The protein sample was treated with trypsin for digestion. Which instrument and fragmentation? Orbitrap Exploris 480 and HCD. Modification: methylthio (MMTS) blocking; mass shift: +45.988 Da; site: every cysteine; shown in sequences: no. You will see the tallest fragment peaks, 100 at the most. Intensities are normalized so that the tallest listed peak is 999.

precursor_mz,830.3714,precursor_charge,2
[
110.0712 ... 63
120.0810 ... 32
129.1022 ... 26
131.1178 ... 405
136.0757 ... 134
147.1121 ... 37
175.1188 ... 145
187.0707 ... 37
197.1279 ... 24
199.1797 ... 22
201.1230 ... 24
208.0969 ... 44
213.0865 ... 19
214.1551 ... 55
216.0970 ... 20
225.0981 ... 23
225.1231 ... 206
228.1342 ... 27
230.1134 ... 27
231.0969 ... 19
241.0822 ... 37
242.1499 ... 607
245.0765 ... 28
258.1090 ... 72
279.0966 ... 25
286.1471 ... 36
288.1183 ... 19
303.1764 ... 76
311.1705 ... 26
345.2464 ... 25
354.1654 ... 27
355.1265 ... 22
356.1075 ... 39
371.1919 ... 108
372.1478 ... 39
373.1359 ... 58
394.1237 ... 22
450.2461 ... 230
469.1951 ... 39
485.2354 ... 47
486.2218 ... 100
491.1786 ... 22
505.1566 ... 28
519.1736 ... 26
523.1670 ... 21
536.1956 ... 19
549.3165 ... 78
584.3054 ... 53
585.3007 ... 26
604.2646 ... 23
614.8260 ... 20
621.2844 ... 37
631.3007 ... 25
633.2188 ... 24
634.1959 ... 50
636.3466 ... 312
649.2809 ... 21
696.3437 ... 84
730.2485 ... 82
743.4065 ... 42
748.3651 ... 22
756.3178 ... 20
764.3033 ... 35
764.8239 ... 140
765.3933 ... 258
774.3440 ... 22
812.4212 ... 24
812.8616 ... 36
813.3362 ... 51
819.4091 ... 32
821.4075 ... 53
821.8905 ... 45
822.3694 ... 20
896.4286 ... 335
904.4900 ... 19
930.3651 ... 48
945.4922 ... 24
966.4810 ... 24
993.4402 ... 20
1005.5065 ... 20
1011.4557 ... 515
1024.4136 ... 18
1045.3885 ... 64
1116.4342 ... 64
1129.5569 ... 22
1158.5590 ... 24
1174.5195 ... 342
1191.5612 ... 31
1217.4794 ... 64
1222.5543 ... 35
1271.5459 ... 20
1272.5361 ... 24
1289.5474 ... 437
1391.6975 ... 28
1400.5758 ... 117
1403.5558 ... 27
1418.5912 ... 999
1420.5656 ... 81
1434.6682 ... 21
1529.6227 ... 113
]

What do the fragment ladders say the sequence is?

A precursor at m/z 830.3714 with charge 2+ means a neutral mass of 1658.728 Da.

The y ladder begins at 19.018 (water plus a proton) and is read from the C-terminus:
y1 175.1188: +156.1010 = R
y2 303.1764: +128.0576 = Q
y3 450.2461: +147.0697 = F
y4 549.3165: +99.0704 = V
y5 636.3466: +87.0301 = S
y6 765.3933: +129.0467 = E
y7 896.4286: +131.0353 = M
y8 1011.4557: +115.0271 = D
y9 1174.5195: +163.0638 = Y
y10 1289.5474: +115.0279 = D
y11 1418.5912: +129.0438 = E
Subtracting the last y ion from MH+: 241.14 = perhaps L/I + Q (order unknown)

b ladder from the N-terminus, baseline proton = 1.007:
b2 242.1499: +241.1426 = perhaps L/I + Q (order unknown)
b3 371.1919: +129.0420 = E
b4 486.2218: +115.0299 = D
b5 649.2809: +163.0591 = Y
b6 764.3033: +115.0224 = D

These steps get as far as <gap 241.1426>EDYDMESVFQR, leaving the gaps open.

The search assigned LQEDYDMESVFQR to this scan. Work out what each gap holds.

Gap 241.1426 -> LQ (241.143)
Peptide mass: 1658.725 Da (calculated).

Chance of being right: 0.99
Matched peaks: [(120.0810, "imm F"), (136.0757, "imm Y"), (175.1188, "y1"), (214.1551, "a2"), (225.1231, "b2-NH3"), (230.1134, "internal-QE-CO"), (242.1499, "b2"), (245.0765, "internal-ED"), (258.1090, "internal-QE"), (279.0966, "internal-DY"), (303.1764, "y2"), (354.1654, "b3-NH3"), (355.1265, "internal-QED-H2O"), (371.1919, "b3"), (373.1359, "internal-QED"), (394.1237, "internal-DYD"), (450.2461, "y3"), (469.1951, "b4-NH3"), (486.2218, "b4"), (523.1670, "internal-EDYD"), (536.1956, "internal-QEDY"), (549.3165, "y4"), (621.2844, "a5"), (636.3466, "y5"), (649.2809, "b5"), (748.3651, "y6-NH3"), (764.3033, "b6"), (764.8239, "y12-H2O++"), (765.3933, "y6"), (896.4286, "y7"), (993.4402, "y8-H2O"), (1011.4557, "y8"), (1174.5195, "y9"), (1271.5459, "y10-H2O"), (1289.5474, "y10"), (1400.5758, "y11-H2O"), (1418.5912, "y11"), (1529.6227, "y12-NH3")]
Probably mixed in: EEGETADTVGCCSLR/2 at m/z 831.32, with y6 730.2485, y8 930.3651, y9 1045.3885, y10 1116.4342, y11 1217.4794